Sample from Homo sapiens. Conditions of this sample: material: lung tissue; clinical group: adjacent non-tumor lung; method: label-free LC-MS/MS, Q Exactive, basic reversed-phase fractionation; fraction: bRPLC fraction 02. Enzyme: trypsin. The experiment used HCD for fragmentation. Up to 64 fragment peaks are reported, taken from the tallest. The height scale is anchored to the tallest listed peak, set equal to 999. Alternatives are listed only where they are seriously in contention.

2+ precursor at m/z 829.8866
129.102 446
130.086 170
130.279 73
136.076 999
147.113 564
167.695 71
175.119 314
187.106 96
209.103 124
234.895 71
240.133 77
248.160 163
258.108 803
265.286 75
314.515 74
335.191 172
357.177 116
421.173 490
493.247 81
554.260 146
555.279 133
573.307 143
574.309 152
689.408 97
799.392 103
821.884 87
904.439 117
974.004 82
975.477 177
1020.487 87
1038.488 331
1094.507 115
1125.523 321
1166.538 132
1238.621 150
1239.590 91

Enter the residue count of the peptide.
A total of 14 residues.

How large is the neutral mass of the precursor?
(m/z − 1.00728) × 2 = 1657.759 Da.

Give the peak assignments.
147.113 → y1
248.160 → y2
335.191 → y3
555.279 → y5
1038.488 → y9
1125.523 → y10
1238.621 → y11
258.108 → b2
421.173 → b3
129.102 → y1-H2O
130.086 → y1-NH3
1020.487 → y9-H2O
554.260 → y10-H2O^2+
136.076 → imm Y

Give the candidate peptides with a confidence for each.
[Carbamyl]-DVYLSPRDDGYSTK
Reliability: firm
Also possible: none in contention